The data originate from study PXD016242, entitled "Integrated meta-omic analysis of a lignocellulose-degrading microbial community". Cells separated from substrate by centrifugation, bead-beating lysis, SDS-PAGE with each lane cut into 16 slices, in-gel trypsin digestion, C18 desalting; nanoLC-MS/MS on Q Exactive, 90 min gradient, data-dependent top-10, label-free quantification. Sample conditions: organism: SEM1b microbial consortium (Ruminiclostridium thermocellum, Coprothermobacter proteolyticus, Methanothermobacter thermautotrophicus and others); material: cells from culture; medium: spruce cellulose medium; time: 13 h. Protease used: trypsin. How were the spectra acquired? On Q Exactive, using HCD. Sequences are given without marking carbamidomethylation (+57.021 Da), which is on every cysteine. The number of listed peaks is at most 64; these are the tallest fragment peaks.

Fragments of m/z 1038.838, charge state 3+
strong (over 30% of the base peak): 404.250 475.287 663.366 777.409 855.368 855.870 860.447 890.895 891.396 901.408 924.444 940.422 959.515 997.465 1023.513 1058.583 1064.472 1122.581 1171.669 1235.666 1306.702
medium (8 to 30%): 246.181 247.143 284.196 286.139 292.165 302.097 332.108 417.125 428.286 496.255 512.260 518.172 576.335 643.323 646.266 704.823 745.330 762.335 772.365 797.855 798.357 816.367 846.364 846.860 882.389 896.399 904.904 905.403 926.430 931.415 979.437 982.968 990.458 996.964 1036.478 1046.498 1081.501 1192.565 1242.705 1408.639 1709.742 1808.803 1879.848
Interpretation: KYGFFEEYKTDDADVAIVVM[Oxidation]NSTAGTVK
How sure: 99%
Next best: nothing close
Modifications: oxidation on M20
Bond coverage: 22 of 27
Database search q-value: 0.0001
From protein: Pyruvate flavodoxin/ferredoxin oxidoreductase domain protein (Cthe_2392, A3DI15)
Taxon: Acetivibrio thermocellus
Ions assigned:
m/z 246.181: y2
m/z 284.196: internal VAI
m/z 286.139: internal ADV
m/z 292.165: b2
m/z 302.097: internal DDA
m/z 332.108: internal TDD
m/z 404.250: y4
m/z 417.125: internal DDAD
m/z 475.287: y5
m/z 496.255: b4
m/z 512.260: y10^2
m/z 576.335: y6
m/z 643.323: b5
m/z 663.366: y7
m/z 704.823: b11^2
m/z 762.335: b12^2
m/z 772.365: b6
m/z 777.409: y8
m/z 797.855: b13^2
m/z 798.357: b13^2 13C
m/z 846.364: b14-H2O^2
m/z 846.860: b14-NH3^2
m/z 855.368: b14^2
m/z 855.870: b14^2 13C
m/z 860.447: y9-CH4SO
m/z 901.408: b7
m/z 904.904: b15^2
m/z 905.403: b15^2 13C
m/z 924.444: y9
m/z 931.415: b16-H2O^2
m/z 940.422: b16^2
m/z 959.515: y10-CH4SO
m/z 996.964: b17^2
m/z 997.465: b17^2 13C
m/z 1023.513: y10
m/z 1036.478: a8
m/z 1046.498: b18^2
m/z 1058.583: y11-CH4SO
m/z 1064.472: b8
m/z 1122.581: y11
m/z 1171.669: y12-CH4SO
m/z 1192.565: b9
m/z 1235.666: y12
m/z 1242.705: y13-CH4SO
m/z 1306.702: y13
m/z 1408.639: b11
m/z 1709.742: b14
m/z 1808.803: b15
m/z 1879.848: b16